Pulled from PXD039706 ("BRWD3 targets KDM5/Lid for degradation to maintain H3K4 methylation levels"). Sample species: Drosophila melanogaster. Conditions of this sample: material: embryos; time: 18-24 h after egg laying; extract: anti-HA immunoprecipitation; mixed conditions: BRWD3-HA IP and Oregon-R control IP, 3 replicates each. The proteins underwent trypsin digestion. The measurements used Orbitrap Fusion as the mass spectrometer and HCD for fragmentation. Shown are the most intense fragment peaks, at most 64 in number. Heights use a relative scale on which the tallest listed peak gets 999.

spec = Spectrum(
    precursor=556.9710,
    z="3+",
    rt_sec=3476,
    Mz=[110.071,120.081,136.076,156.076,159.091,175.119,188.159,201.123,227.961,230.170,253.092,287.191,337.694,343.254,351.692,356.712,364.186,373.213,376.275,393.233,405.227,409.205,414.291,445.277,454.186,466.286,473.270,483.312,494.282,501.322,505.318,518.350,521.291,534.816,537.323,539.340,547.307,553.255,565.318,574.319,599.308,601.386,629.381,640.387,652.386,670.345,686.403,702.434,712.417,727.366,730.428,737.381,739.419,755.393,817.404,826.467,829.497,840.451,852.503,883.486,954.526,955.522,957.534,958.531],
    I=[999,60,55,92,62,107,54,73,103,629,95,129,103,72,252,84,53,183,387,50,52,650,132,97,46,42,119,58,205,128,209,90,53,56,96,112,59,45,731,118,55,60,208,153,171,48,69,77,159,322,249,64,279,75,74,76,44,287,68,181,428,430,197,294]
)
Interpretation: [TMT6plex]-YTAHDISFEK[TMT6plex]
Assignment confidence: firm, 99%
Molecular formula: C71[13C]8H119N15[15N]2O22
Monoisotopic mass: 1667.8925 Da
Explained intensity: 48%
Backbone bonds with an ion: 9 of 9
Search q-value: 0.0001
Protein: 60S ribosomal protein L27 (RpL27, Q9VBN5)
Protein's organism: Drosophila melanogaster
Neutral mass: 1667.891 Da
Stretches of unproven order: none
Assigned peaks: 110.071 [immonium H]; 565.318 [b3]; 409.205 [b5 2+]; 230.170 [cleaved tag]; 376.275 [y1]; 739.419 [y4]; 351.692 [b4 2+]; 505.318 [y2]; 494.282 [b2]; 652.386 [y3]; 537.323 [a3]; 253.092 [int(HD)]; 817.404 [b5]; 201.123 [int(IS)]; 852.503 [y5]; 120.081 [immonium F]; 547.307 [b3-H2O]; 136.076 [immonium Y]; 393.233 [b1]; 466.286 [a2]